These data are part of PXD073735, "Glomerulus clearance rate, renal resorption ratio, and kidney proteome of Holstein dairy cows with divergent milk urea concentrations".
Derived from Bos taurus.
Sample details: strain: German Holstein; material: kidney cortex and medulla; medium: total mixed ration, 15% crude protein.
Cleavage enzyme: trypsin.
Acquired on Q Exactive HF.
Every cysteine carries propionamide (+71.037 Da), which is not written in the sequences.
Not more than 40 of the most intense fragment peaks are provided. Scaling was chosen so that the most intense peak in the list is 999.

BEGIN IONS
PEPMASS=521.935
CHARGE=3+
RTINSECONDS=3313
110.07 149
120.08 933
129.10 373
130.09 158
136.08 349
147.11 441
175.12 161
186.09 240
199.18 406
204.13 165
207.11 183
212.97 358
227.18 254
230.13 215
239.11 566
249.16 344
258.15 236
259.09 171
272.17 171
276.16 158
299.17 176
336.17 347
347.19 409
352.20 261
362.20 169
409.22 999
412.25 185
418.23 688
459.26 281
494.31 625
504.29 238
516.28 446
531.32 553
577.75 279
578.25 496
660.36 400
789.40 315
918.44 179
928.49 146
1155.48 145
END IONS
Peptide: LLGQFSEEELAAEK (99%)
PTMs: none | Chemical formula: C69H110N16O25 | Monoisotopic mass: 1562.7828 Da | Matched intensity: 44% | Cleavages seen: 10 of 13 | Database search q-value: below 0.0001 | Precursor neutral mass: 1562.783 Da | Residues whose order the peaks leave open: G3-Q4, F5-S6
Peak identities:
120.08	imm F
129.10	y1-18
130.09	y1-17
147.11	y1
199.18	a2
227.18	b2
258.15	y2-18
276.16	y2
299.17	int. LGQ
347.19	y3
412.25	b4
418.23	y4
531.32	y5
660.36	y6
789.40	y7
918.44	y8